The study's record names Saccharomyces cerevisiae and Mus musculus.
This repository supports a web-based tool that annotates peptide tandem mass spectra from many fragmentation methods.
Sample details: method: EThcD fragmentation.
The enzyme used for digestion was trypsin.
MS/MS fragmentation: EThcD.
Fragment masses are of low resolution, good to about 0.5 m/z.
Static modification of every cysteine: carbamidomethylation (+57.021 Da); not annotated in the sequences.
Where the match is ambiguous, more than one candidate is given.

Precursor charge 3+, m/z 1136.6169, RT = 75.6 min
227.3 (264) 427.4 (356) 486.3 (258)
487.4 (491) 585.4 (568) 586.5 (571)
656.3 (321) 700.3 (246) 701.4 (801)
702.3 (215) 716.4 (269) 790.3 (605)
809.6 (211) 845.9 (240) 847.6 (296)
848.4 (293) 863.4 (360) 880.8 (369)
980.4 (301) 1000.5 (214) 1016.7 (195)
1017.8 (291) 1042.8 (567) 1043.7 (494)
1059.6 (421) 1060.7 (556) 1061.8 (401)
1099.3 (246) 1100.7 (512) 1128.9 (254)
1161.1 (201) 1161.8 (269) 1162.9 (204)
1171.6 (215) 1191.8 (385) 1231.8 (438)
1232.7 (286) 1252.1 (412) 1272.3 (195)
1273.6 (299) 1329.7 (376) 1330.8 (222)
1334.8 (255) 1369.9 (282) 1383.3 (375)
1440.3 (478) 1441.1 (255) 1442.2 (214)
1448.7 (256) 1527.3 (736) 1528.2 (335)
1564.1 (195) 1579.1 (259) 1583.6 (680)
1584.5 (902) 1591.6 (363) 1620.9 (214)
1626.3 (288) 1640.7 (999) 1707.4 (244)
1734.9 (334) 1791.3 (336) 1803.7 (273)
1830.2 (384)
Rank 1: LIISSDYAYGATGHPGIIPPHATLVFDVELLK
Certainty: confident, 99%
Modified residues: none
Formula: C160H247N37O45
Monoisotopic mass: 3406.8177 Da
Protein match: Peptidyl-prolyl cis-trans isomerase FKBP1A (Fkbp1a, P26883)
Protein positions: 75-106
Species: Mus musculus
Stretches of unproven order: I3-S4, S5-Y7, T12-G13, P15-G16, P19-H21, A22-T23, L24-V25, E29-K32
Assignments: {"b2": 227.3, "b4": 427.4, "z4": 486.3, "z5": 585.4, "z6": 700.3, "y6": 716.4, "c7": 809.6, "z7": 847.6, "b8 or y7": 863.4, "c8": 880.8, "y18²⁺": 980.4, "z9": 1059.6, "y31³⁺": 1099.3, "c10": 1100.7, "c11": 1171.6, "y23²⁺": 1191.8, "z11": 1231.8, "y24²⁺ or b25²⁺": 1273.6, "c13": 1329.7, "y14": 1579.1, "c30²⁺ or z30²⁺": 1583.6, "y30²⁺": 1591.6, "c16": 1620.9}